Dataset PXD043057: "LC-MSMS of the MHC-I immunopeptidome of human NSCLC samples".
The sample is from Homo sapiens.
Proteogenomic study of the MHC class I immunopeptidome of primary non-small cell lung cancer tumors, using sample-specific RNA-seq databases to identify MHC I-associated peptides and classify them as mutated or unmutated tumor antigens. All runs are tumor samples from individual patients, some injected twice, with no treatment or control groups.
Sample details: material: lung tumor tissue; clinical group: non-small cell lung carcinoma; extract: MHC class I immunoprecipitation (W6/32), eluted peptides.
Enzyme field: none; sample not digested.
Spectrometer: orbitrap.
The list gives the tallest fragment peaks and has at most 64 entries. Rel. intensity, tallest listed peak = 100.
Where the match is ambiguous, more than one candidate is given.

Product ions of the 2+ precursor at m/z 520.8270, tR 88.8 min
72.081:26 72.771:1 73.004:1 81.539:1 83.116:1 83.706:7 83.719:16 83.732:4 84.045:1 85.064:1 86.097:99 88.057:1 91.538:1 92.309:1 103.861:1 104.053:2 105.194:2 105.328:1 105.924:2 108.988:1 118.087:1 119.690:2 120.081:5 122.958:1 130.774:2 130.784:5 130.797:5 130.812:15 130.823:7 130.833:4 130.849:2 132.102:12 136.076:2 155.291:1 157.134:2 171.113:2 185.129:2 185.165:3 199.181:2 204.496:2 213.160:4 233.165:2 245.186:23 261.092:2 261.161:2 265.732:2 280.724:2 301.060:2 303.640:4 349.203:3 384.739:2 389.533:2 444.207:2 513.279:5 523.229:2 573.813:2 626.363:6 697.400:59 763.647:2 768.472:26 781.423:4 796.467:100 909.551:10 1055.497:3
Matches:
  QRIDLAVLL [90%]
  LQLRDAVLL [5%]
Chemical formula: C47H85N13O13; Calculated monoisotopic mass: 1039.6390 Da; Precursor error: +0.4 ppm; Share of listed intensity explained: 73%; Cleavages seen: 5 of 8; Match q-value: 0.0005; Organism: Homo sapiens; Residues the ladder does not order: Q1-D4
Peak assignments, assuming the first:
| m/z | ion |
|---|---|
| 796.47 | b7+ |
| 86.10 | imm. L/I |
| 697.40 | b6+ |
| 72.08 | imm. V |
| 768.47 | a7+ |
| 245.19 | y2+ |
| 132.10 | y1+ |
| 909.55 | b8+ |
| 626.36 | b5+ |
| 513.28 | b4+ |
| 213.16 | VL internal |
| 349.20 | b6++ |
| 185.17 | VL-CO internal |
| 171.11 | AV internal |
| 157.13 | LA-CO internal |
| 185.13 | LA internal |
| 84.05 | imm. Q-NH3 |